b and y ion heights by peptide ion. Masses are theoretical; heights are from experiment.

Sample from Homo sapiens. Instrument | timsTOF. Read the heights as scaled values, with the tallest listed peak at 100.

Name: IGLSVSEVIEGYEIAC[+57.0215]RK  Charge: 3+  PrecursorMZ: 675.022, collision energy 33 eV
463.245 30 [y3]
619.814 38 [y10++]
647.366 42 [y5]
733.869 100 [y12++]
776.408 29 [y6]
777.385 40 [y13++]
826.919 47 [y14++]
870.435 30 [y15++]
926.977 47 [y16++]
955.488 33 [y17++]
996.493 49 [y8]
1125.536 11 [y9]
1238.620 45 [y10]
1553.763 49 [y13]

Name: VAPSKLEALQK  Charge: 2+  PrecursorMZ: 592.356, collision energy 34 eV
355.198 52 [b4]
459.293 100 [y4]
588.335 56 [y5]
701.419 44 [y6]
829.514 46 [y7]
916.546 47 [y8]
1013.599 36 [y9]

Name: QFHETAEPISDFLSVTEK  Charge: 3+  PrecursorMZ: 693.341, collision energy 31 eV
377.203 23 [y3]
412.232 50 [y7++]
413.193 19 [b3]
422.185 62 [b7++]
470.712 54 [b8++]
476.271 33 [y4]
563.304 51 [y5]
618.330 100 [y11++]
643.283 6 [b5]
676.388 33 [y6]
701.817 52 [b12++]
714.321 61 [b6]
823.456 34 [y7]
843.363 22 [b7]
938.483 20 [y8]
940.416 25 [b8]
1025.515 34 [y9]
1053.500 33 [b9]

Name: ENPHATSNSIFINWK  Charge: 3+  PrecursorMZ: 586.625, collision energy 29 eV
333.192 12 [y2]
426.186 47 [b8++]
447.235 7 [y3]
549.242 11 [b5]
560.319 18 [y4]
650.289 16 [b6]
707.388 100 [y5]
709.365 15 [y12++]
737.321 15 [b7]
820.472 4 [y6]
851.364 16 [b8]
907.504 8 [y7]
938.396 6 [b9]
1051.480 13 [b10]
1198.549 18 [b11]

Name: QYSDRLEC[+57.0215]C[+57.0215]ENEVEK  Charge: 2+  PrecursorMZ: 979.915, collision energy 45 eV
276.155 100 [y2]
375.224 35 [y3]
618.309 39 [y5]
747.352 64 [y6]
763.373 60 [b6]
892.416 61 [b7]